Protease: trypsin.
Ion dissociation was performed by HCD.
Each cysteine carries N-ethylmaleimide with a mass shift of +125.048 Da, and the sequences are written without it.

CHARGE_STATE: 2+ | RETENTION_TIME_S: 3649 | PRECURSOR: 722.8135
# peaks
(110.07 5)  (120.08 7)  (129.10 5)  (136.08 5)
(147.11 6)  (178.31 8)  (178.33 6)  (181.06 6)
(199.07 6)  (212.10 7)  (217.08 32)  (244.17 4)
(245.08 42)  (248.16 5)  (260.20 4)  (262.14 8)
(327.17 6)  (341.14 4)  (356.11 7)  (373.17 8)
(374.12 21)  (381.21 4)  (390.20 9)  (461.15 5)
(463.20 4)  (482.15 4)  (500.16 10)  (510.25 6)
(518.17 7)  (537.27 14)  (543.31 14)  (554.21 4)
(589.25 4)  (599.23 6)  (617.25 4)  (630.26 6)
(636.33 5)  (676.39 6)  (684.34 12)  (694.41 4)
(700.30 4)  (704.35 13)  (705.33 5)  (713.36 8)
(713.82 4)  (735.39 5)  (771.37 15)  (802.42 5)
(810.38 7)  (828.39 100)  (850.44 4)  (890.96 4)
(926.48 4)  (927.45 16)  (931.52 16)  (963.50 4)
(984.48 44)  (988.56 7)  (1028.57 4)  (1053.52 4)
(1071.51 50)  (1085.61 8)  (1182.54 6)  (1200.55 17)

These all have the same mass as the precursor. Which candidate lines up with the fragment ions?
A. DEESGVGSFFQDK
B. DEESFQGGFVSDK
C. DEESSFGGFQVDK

Answer: A

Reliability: secure
Assigned peaks:
ion	m/z
y1	147.11
y2	262.14
y3	390.20
y4	537.27
y5	684.34
y6	771.37
y7	828.39
y8	927.45
y9	984.48
y10	1071.51
y11	1200.55
b2	245.08
b3	374.12
b4	461.15
b5	518.17
y1-H2O	129.10
y3-NH3	373.17
y7-H2O	810.38
y11-H2O	1182.54
b3-H2O	356.11
b5-H2O	500.16
b6-H2O	599.23
a2	217.08
precursor-H2O 2+	713.82
Imm-F	120.08